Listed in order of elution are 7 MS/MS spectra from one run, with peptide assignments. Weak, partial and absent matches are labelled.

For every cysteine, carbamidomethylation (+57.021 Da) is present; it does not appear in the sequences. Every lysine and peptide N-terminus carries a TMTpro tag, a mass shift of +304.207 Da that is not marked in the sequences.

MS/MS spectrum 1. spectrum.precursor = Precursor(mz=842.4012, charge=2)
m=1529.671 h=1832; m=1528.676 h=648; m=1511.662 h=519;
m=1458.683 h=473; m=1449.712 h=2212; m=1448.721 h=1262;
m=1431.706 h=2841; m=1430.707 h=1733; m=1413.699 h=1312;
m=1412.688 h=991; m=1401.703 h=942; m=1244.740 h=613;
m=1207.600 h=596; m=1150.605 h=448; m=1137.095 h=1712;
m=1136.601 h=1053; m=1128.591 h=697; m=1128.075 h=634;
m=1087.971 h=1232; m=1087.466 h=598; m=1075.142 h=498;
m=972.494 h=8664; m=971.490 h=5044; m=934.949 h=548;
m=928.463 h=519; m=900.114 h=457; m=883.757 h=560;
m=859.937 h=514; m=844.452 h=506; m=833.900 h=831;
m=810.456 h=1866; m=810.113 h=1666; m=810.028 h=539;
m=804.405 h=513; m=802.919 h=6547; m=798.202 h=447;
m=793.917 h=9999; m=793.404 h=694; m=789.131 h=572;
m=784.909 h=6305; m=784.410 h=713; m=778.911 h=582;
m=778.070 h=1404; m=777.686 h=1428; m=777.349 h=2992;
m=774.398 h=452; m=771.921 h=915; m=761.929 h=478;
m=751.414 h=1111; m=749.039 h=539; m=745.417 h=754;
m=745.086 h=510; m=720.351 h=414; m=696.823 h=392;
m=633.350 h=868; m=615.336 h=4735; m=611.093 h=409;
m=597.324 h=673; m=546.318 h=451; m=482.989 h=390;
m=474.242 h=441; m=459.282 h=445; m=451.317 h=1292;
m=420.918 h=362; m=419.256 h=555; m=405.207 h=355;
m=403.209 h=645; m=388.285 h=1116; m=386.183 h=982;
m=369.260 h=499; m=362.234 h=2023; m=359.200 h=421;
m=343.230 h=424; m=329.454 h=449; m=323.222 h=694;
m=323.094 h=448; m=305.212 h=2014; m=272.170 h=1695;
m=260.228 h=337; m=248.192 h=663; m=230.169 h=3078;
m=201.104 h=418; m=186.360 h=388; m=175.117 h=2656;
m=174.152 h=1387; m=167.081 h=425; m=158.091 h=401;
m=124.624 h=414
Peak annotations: 175.12: y1 +R | 403.21: y3 +PM | 474.24: y4 +A | 971.49: y9 | 362.23: b1 +G | 459.28: b2 +P | 546.32: b3 +S | 158.09: y1-NH3 | 386.18: y3-NH3 | 615.34: b4-H3PO4 | 793.40: p-H3PO4 2+ | 833.90: p-NH3 2+ | 305.21: cleaved tag
Putative IDs:
1. GPSS(ph)PPTTTAPMR | 0.98
Monoisotopic mass: 1682.8024 Da
Cleavages seen: 7 of 12
Source protein: DNA helicase MCM9 (MCM9, Q9NXL9)
Residues: 1085-1097
Observed mass: 1682.788 Da
Residues whose order the peaks leave open: P5-T9, P11-M12

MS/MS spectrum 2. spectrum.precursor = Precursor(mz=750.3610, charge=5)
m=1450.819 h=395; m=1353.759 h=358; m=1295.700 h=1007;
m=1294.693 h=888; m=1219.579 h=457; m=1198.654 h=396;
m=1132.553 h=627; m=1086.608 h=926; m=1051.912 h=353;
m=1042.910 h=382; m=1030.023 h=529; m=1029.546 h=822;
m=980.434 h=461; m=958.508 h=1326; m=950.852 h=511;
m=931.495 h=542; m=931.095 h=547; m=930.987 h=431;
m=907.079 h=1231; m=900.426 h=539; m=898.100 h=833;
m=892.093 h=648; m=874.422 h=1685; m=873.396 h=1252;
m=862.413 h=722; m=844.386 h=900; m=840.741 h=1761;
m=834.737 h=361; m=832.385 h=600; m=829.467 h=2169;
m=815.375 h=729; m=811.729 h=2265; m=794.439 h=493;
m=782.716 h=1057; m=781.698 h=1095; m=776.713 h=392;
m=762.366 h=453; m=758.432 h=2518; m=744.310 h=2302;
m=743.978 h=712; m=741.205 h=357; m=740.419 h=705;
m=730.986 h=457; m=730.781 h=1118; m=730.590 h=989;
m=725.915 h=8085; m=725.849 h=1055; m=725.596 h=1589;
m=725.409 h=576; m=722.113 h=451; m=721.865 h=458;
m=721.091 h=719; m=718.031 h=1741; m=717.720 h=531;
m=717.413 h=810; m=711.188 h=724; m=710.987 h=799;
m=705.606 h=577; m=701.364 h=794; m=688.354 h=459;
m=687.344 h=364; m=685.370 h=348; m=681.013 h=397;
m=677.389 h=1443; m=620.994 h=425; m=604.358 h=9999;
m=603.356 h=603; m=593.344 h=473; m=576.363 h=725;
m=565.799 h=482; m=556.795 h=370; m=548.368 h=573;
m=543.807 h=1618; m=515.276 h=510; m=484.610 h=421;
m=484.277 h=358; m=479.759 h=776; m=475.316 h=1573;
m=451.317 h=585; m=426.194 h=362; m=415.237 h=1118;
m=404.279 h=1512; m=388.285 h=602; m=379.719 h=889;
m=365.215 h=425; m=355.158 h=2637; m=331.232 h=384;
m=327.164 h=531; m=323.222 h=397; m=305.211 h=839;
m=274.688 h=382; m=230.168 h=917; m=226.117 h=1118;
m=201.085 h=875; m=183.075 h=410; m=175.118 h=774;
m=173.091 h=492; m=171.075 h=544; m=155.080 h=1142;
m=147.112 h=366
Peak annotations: 175.12: y1 +R | 1086.61: y6 | 543.81: y6 2+ | 593.34: y7 2+ +V | 1353.76: y9 +PA | 677.39: y9 2+ | 1450.82: y10 +P | 725.92: y10 2+ | 484.28: y10 3+ | 794.44: y11 2+ +H | 930.99: y14 2+ +GSE | 620.99: y14 3+ | 781.70: y18 3+ | 815.38: y19 3+ +T | 844.39: y20 3+ +S | 873.40: y21 3+ +S | 907.08: y22 3+ +T | 404.28: b1 +V | 475.32: b2 +A | 604.36: b3 +E | 758.43: b5 +PG | 829.47: b6 +A | 958.51: b7 +E | 1029.55: b8 +A | 1030.02: y16-H3PO4 2+ | 740.42: b5-H2O | 576.36: a3 | 155.08: PG internal | 173.09: AT internal | 183.08: AE-H2O internal | 201.09: AE internal | 226.12: PGA internal | 355.16: AEPG internal | 365.22: PPAV internal | 426.19: PGAEA internal | 305.21: cleaved tag | 484.61: y10 3+ isotope | 931.50: y14 2+ isotope
Putative IDs:
1. VAEPGAEATSSTGEES(ph)GSEHPPAVPMHNKR | 0.70
2. VAEPGAEATSS(ph)TGEESGSEHPPAVPMHNKR | 0.10
3. VAEPGAEATS(ph)STGEESGSEHPPAVPMHNKR | 0.10
Source protein: Ribosomal RNA processing protein 1 homolog B (RRP1B, Q14684)
Residues: 443-472
Observed mass: 3746.769 Da

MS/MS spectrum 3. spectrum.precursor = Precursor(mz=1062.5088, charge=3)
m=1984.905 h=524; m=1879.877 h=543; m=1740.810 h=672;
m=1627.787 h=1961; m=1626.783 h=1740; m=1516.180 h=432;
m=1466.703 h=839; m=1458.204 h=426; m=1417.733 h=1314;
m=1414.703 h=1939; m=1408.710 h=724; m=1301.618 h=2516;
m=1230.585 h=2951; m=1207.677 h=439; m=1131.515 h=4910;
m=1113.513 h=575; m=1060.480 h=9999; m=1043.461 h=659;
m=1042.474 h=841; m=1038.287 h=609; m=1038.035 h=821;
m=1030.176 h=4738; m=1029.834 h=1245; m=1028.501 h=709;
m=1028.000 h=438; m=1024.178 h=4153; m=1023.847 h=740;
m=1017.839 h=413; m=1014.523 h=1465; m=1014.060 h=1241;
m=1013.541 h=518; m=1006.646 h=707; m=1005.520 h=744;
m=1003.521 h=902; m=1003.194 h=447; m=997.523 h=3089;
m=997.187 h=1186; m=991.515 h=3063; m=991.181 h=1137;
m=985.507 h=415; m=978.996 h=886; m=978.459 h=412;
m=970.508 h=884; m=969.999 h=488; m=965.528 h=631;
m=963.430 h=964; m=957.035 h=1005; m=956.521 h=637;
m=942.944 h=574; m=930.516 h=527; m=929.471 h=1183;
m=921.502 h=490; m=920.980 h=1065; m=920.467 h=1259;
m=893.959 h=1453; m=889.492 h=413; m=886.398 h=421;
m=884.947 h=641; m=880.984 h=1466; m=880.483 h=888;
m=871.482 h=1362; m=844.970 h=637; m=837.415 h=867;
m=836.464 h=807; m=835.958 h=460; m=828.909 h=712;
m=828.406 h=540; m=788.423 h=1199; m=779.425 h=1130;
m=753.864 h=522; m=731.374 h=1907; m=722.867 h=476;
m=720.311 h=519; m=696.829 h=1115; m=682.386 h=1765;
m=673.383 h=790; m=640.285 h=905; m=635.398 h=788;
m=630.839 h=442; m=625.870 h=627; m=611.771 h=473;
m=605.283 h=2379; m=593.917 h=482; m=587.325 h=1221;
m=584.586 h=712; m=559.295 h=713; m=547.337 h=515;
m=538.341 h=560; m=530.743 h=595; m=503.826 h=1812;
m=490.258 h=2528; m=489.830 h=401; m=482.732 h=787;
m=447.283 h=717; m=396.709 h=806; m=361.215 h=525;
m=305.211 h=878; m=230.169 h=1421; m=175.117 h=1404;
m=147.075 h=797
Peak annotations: 175.12: y1 +R | 361.22: y3 +VS | 490.26: y4 +E | 605.28: y5 +D | 720.31: y6 +D | 963.43: y9 +GSV | 1060.48: y10 +P | 530.74: y10 2+ | 1131.52: y11 +A | 1230.59: y12 +V | 1301.62: y13 +A | 1414.70: y14 +L | 1626.78: y16 +PD | 1740.81: y17 +N | 886.40: b10 2+ | 942.94: b11 2+ +L | 978.46: b12 2+ +A | 1028.00: b13 2+ +V | 1042.47: y10-H2O | 1043.46: y10-NH3 | 1113.51: y11-H2O | 447.28: b3-H3PO4 2+ | 1006.65: b4-H3PO4 | 503.83: b4-H3PO4 2+ | 587.33: b5-H3PO4 2+ | 630.84: b6-H3PO4 2+ | 731.37: b8-H3PO4 2+ | 837.42: b10-H3PO4 2+ | 893.96: b11-H3PO4 2+ | 929.47: b12-H3PO4 2+ | 1014.52: b14-H3PO4 2+ | 1029.83: p-H3PO4 3+ | 305.21: cleaved tag | 1028.50: b13 2+ isotope | 1627.79: y16 isotope
Putative IDs:
1. S(ph)KSIS(ph)SSNPDLAVAPGSVDDEVSR | 0.65
2. S(ph)KSISS(ph)SNPDLAVAPGSVDDEVSR | 0.15
3. SKS(ph)IS(ph)SSNPDLAVAPGSVDDEVSR | 0.15
Observed mass: 3184.505 Da

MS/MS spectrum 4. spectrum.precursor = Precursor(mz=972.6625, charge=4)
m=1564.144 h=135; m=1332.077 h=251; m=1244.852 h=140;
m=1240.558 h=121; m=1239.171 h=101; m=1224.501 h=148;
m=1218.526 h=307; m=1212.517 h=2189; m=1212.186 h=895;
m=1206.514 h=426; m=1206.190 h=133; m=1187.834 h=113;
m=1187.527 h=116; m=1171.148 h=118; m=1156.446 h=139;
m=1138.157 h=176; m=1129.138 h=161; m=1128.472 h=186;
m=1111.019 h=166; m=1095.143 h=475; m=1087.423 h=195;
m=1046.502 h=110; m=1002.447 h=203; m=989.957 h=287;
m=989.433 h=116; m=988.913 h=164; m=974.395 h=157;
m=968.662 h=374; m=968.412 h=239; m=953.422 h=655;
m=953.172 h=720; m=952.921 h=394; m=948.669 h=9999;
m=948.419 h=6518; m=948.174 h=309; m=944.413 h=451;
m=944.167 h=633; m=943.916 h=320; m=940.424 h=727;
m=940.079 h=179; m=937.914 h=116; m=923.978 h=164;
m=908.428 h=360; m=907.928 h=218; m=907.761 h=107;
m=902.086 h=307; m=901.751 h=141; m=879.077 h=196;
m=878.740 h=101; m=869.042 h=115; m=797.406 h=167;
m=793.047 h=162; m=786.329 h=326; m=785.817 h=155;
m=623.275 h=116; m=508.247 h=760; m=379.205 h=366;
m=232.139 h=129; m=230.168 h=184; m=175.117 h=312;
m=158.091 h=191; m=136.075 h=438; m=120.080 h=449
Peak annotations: 175.12: y1 +R | 232.14: y2 +G | 379.21: y3 +F | 508.25: y4 +E | 623.28: y5 +D | 786.33: y6 +Y | 1087.42: y9 +DGE | 797.41: b6 | 907.93: b14 2+ | 878.74: b20 3+ | 158.09: y1-NH3 | 1156.45: y10-H3PO4 | 785.82: y13-H3PO4 2+ | 948.17: p-H3PO4 4+ | 968.41: p-NH3 4+ | 120.08: Imm-F | 136.08: Imm-Y | 879.08: b20 3+ isotope | 908.43: b14 2+ isotope | 968.66: p-NH3 4+ isotope
Putative IDs:
1. TGYGGGFNERENVEYIEREES(ph)DGEYDEFGR | 0.85
2. another sequence or form | 0.15
Monoisotopic mass: 3886.6556 Da
Cleavages seen: 10 of 29
Observed mass: 3886.621 Da
Residues whose order the peaks leave open: T1-G6, F7-E14, Y15-E20, D22-E24

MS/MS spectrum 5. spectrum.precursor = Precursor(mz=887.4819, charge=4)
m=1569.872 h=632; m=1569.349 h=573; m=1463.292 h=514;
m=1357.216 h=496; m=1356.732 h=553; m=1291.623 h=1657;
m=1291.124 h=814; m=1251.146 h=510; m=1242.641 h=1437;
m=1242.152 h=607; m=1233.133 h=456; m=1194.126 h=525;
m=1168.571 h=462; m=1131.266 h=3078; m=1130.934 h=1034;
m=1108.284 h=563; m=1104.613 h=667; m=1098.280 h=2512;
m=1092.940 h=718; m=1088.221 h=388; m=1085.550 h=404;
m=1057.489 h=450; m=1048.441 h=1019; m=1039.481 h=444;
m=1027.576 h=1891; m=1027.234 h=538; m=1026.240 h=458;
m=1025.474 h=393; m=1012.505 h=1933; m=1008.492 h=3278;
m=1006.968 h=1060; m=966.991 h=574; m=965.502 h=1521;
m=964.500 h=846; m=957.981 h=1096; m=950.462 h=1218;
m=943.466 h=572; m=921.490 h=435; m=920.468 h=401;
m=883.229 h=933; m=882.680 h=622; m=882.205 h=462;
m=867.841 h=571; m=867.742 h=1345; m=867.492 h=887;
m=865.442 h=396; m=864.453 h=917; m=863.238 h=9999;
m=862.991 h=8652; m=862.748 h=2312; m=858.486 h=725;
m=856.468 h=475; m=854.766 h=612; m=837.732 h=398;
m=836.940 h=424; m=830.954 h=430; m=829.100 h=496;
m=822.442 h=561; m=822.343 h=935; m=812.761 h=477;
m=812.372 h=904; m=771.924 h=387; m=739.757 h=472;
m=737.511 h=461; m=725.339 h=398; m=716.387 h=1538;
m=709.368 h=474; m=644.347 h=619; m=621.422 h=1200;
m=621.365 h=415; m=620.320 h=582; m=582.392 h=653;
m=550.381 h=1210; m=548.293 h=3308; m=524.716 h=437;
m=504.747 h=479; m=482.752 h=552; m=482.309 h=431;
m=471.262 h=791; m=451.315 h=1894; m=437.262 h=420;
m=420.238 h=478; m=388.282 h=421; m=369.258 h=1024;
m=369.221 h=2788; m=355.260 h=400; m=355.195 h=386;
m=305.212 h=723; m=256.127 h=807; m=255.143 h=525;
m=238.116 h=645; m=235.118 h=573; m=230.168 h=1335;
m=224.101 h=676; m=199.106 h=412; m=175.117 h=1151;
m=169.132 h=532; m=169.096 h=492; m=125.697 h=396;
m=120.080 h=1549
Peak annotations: 175.12: y1 +R | 369.22: y3 +PP | 737.51: b1 +K | 369.26: b1 2+ | 482.31: b3 2+ +PE | 621.37: b5 2+ +MF | 771.92: b8 2+ +ETA | 739.76: b11 3+ +IKE | 255.14: y2-NH3 | 1104.61: y15-H3PO4 2+ | 1356.73: y19-H3PO4 2+ | 862.99: p-H3PO4 4+ | 883.23: p-NH3 4+ | 120.08: Imm-F | 305.21: cleaved tag | 863.24: p-H3PO4 4+ isotope
Putative IDs:
1. KPEMFETAIKESTSSKS(ph)PPR | 0.50
2. KPEMFETAIKESTSS(ph)KSPPR | 0.10
3. KPEMFETAIKES(ph)TSSKSPPR | 0.10
4. KPEMFETAIKESTS(ph)SKSPPR | 0.10
5. another sequence or form | 0.20
Observed mass: 3545.898 Da

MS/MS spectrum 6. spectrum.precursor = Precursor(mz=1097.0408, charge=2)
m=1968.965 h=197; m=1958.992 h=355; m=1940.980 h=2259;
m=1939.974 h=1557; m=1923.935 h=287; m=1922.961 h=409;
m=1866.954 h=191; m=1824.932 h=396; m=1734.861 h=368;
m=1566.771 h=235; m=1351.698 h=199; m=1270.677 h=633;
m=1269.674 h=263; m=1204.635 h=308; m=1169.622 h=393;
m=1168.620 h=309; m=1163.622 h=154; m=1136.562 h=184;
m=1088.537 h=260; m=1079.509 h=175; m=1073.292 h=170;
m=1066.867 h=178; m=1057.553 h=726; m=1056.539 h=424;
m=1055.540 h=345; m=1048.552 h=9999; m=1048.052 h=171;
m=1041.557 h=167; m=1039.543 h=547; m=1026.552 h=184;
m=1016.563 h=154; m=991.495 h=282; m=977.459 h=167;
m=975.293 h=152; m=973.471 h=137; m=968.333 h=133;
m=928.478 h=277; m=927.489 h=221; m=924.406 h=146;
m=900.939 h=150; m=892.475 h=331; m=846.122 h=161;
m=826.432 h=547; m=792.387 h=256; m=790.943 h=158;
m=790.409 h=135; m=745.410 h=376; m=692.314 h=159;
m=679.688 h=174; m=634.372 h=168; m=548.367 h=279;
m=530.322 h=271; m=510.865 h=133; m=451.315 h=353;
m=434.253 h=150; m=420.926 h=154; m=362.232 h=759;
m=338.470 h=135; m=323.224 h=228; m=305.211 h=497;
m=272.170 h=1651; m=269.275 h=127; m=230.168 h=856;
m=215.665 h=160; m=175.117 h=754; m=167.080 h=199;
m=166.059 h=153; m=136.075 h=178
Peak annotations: 175.12: y1 +R | 272.17: y2 +P | 924.41: y8 | 362.23: b1 +G | 530.32: b3 +PA | 745.41: b5 +SQ | 892.48: b6 +F | 1055.54: b7 +Y | 1168.62: b8 +I | 1269.67: b9 +T | 826.43: y8-H3PO4 | 927.49: y9-H3PO4 | 1048.05: p-H3PO4 2+ | 1088.54: p-NH3 2+ | 136.08: Imm-Y | 305.21: cleaved tag | 1056.54: b7 isotope | 1169.62: b8 isotope
Putative IDs:
1. GPASQFYITPSTSLS(ph)PR | 0.75
2. GPASQFYITPSTS(ph)LSPR | 0.10
3. GPASQFYITPS(ph)TSLSPR | 0.05
Source protein: YLP motif-containing protein 1 (YLPM1, P49750)
Residues: 815-831
Observed mass: 2192.067 Da

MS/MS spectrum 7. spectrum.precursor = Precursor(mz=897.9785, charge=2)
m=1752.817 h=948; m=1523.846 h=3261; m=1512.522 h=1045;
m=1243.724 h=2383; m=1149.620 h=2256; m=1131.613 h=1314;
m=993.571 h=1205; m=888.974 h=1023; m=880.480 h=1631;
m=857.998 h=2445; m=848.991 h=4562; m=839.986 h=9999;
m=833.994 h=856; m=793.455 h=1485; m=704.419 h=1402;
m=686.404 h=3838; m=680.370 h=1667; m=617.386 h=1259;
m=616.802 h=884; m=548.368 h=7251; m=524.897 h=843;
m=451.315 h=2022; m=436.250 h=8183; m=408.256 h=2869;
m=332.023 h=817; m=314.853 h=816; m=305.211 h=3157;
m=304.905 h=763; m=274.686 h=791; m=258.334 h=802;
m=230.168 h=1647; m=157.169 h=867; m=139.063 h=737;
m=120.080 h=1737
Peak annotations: 451.32: y1 +K | 548.37: y2 +P | 436.25: b1 +M | 680.37: b3 +PF | 793.46: b4 +L | 880.48: b5 +S | 993.57: b6 +I | 617.39: y3-H3PO4 | 704.42: y4-H3PO4 | 1149.62: b8-H3PO4 | 408.26: a1 | 848.99: p-H3PO4 2+ | 888.97: p-H2O 2+ | 120.08: Imm-F | 305.21: cleaved tag
Putative IDs:
1. MPFLSISS(ph)PK | 0.98
Monoisotopic mass: 1793.9648 Da
Cleavages seen: 7 of 9
Observed mass: 1793.942 Da
Residues whose order the peaks leave open: P2-F3, S7-S8

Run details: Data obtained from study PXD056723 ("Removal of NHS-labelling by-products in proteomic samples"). The study covers Homo sapiens and Bos taurus. The sample: strain: Expi293; material: cell line tryptic peptides; treatment: pooled quench conditions; extract: phosphopeptide enriched (Zr IMAC); pooled channels: Tris, hydroxylamine, methylamine quench. The digest was prepared with trypsin. MS/MS on Orbitrap Ascend, fragmentation by HCD.